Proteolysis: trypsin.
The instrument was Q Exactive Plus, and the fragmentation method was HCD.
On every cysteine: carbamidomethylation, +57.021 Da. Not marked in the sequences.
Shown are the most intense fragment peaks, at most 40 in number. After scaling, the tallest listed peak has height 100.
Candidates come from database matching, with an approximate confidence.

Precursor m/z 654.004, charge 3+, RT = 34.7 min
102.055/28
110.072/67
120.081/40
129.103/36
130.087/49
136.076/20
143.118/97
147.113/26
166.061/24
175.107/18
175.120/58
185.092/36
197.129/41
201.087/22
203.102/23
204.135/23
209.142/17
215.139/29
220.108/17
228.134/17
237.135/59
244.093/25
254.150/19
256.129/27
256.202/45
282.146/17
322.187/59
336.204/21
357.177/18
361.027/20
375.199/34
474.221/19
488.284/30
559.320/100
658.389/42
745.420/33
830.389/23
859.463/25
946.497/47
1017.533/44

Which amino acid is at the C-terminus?
It is arginine (R).

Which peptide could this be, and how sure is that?
TTAAEINELASNSVAIAER
Estimated confidence: 99%

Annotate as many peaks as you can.
102.055 [immonium E]; 175.107 [a2+]; 175.120 [y1+]; 185.092 [b2-H2O+]; 201.087 [internal AE]; 203.102 [b2+]; 228.134 [internal IN]; 244.093 [internal NE]; 256.129 [b3-H2O+]; 357.177 [internal EIN]; 375.199 [y3+]; 474.221 [b5+]; 488.284 [y4+]; 559.320 [y5+]; 658.389 [y6+]; 745.420 [y7+]; 830.389 [b8+]; 859.463 [y8+]; 946.497 [y9+]; 1017.533 [y10+]

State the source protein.
Histidine kinase (A1356_19520, A0AA91D916, Methylomonas koyamae), residues 402 to 420; it is shared, with other genes numbering 1.

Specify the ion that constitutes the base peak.
m/z 559.320: y5+, the last 5 residues (AIAER), charge 1+.

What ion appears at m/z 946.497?
m/z 946.497 is y9+: the last 9 residues (SNSVAIAER), charge 1+.

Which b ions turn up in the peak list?
b2, b5 and b8.